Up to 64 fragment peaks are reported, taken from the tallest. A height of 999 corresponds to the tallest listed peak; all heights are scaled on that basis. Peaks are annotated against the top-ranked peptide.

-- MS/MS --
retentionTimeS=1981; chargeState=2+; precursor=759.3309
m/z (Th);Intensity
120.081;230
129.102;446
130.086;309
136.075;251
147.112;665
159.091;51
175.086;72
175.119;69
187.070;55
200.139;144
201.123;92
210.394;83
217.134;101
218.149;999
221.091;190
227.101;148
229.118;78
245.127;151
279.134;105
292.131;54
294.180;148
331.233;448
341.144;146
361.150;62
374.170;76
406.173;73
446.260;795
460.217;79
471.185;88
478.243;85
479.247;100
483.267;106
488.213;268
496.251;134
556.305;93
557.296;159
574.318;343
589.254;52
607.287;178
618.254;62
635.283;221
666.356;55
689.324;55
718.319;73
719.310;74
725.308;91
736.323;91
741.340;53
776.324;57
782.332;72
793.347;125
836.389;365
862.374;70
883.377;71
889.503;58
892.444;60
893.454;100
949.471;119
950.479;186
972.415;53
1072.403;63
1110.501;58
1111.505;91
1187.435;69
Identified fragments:
y1 +K	147.112
y2 +A	218.149
y3 +L	331.233
y4 +D	446.260
y5 +Q	574.318
y6 +C(triox)	725.308
y7 +G	782.332
y8 +T	883.377
b2 +FP	245.127
b3 +E	374.170
b4 +N	488.213
b5 +F	635.283
b6 +T	736.323
b7 +G	793.347
b9 +C(triox)Q	1072.403
b10 +D	1187.435
y1-H2O	129.102
y1-NH3	130.086
y2-H2O	200.139
y2-NH3	201.123
y5-H2O	556.305
y5-NH3	557.296
b4-NH3	471.185
b5-NH3	618.254
b6-H2O	718.319
b7-NH3	776.324
a2	217.134
a4	460.217
a5	607.287
PE internal	227.101
DL internal	229.118
PEN internal	341.144
imm. F	120.081
Top candidate: FPENFTGC(triox)QDLAK
Estimated probability: 0.60
Runners-up: PFENFTGC(triox)QDLAK [0.30]
The peaks leave doubt about the order of one residue pair.

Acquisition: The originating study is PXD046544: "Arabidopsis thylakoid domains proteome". The origin of the sample is Arabidopsis thaliana. The sample: strain: Col-0; genotype: wild type; material: thylakoid stroma lamellae fraction. Proteins were subjected to digestion with trypsin. Acquisition: HCD on Q Exactive.